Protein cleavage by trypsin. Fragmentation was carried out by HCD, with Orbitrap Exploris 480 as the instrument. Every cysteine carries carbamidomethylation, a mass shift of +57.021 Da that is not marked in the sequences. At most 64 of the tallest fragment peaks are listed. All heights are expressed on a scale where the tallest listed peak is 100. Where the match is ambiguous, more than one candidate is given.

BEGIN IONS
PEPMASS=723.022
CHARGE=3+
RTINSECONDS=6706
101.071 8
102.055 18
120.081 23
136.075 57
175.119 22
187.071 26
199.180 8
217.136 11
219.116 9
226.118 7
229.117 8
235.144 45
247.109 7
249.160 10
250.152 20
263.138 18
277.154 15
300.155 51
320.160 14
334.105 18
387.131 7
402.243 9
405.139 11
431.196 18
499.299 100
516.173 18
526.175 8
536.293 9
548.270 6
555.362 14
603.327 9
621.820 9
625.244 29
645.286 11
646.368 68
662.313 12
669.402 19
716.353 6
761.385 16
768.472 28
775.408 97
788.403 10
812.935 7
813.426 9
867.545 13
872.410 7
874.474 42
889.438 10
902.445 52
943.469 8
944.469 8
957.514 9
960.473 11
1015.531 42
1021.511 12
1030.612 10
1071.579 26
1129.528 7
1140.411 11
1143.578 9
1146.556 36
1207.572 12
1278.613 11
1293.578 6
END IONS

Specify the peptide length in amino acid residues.
A total of 20 residues.

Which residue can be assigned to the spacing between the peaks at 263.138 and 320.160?
Observed 57.022, residue mass 57.021, matched to glycine (G).

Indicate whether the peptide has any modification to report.
Yes - oxidation on M12.

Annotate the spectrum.
101.071 Q immonium; 102.055 E immonium; 120.081 F immonium; 136.075 Y immonium; 175.119 y1; 187.071 int. GE; 219.116 int. M[+15.9949]V-CO; 229.117 int. LD; 235.144 a2; 247.109 int. M[+15.9949]V; 250.152 y5++; 263.138 b2; 320.160 b3; 334.105 int. GEM[+15.9949]; 402.243 y4; 405.139 int. AGEM[+15.9949]; 499.299 y5; 548.270 b5; 645.286 b6-NH3; 646.368 y6; 662.313 b6; 761.385 b7; 775.408 y7; 872.410 b8-NH3; 874.474 y8; 889.438 b8; 957.514 y9-CH4SO; 960.473 b9; 1021.511 y9; 1143.578 y11-CH4SO; 1207.572 y11; 1278.613 y12; 1293.578 b12

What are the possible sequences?
1) VYGLDNVQAGEM[+15.9949]VEFPGGIR (very strong, 99%)

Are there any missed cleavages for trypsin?
Missed cleavages: none.

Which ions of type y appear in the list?
y1, y4, y5, y6, y7, y8, y9, y11 and y12.

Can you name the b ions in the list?
b2, b3, b5, b6, b7, b8, b9 and b12.